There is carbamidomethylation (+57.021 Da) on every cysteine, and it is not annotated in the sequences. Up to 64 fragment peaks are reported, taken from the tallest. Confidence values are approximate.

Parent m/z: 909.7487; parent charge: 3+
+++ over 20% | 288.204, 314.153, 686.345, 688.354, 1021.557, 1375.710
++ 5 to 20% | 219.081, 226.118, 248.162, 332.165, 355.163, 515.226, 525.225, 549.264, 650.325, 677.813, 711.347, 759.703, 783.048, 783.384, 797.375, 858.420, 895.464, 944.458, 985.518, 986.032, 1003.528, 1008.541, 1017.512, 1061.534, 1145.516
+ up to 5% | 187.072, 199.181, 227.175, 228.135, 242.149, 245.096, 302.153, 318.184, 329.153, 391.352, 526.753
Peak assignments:
248.162: y2
329.153: b3
515.226: b5
549.264: y4
650.325: y5
711.347: b7
797.375: y6
858.420: b8
944.458: y7
1145.516: b11
Likeliest peptide: DGRGEPVFTGEVDCTYFFTWDTK
Estimated confidence: good
Modifications: only the fixed ones | Molecular formula: C123H171N29O40S | Mass error: +10.4 ppm | Matched intensity: 19% | Source protein: Cation-independent mannose-6-phosphate receptor (Igf2r, Q07113) | Residues: 436-458 | Precursor neutral mass: 2726.224 Da | Order taken from the database: D1-R3, G4-E5, P6-V7, T9-E11, V12-Y16, W20-D21, T22-K23

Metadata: The analysed material came from Mus musculus. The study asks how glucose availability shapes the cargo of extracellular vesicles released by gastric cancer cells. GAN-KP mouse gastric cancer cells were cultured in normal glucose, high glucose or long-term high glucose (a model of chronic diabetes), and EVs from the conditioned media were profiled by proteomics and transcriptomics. Experimental condition: strain: GAN-KP gastric cancer cells; material: extracellular vesicles from conditioned medium. The sample was digested using trypsin. Spectra were acquired on Q Exactive.